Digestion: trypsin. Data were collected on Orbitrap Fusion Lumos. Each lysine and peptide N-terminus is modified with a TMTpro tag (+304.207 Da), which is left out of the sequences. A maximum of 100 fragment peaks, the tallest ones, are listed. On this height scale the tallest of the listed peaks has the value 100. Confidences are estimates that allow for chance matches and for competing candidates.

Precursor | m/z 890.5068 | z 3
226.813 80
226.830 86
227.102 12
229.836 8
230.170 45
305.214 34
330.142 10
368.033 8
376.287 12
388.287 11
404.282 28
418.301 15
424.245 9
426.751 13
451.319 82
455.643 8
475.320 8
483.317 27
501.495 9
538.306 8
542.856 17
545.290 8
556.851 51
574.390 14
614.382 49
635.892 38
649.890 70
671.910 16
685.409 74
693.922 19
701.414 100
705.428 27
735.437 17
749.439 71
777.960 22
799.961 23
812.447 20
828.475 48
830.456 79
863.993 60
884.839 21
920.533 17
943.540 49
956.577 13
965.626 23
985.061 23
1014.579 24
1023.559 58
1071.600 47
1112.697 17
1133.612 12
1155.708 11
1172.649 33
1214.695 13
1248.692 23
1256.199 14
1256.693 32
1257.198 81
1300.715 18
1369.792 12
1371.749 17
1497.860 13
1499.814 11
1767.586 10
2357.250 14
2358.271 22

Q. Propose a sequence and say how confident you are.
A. VKEFWAQTGALESYK
Assignment confidence: very high
Close rivals: none

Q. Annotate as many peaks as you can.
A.
| m/z | ion |
|---|---|
| 305.214 | whole tag |
| 376.287 | a1 |
| 404.282 | b1 |
| 451.319 | y1 |
| 483.317 | b3^2+ |
| 556.851 | b4^2+ |
| 614.382 | y2 |
| 649.890 | b5^2+ |
| 685.409 | b6^2+ |
| 701.414 | y3 |
| 749.439 | b7^2+ |
| 799.961 | b8^2+ |
| 812.447 | y4-H2O |
| 828.475 | b9^2+ |
| 830.456 | y4 |
| 863.993 | b10^2+ |
| 884.839 | parent-NH3^3+ |
| 920.533 | b11^2+ |
| 943.540 | y5 |
| 965.626 | b3 |
| 985.061 | b12^2+ |
| 1014.579 | y6 |
| 1071.600 | y7 |
| 1112.697 | b4 |
| 1133.612 | y14^2+ |
| 1172.649 | y8 |
| 1300.715 | y9 |
| 1371.749 | y10 |
| 1497.860 | b7 |

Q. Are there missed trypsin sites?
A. 1 missed: after K2.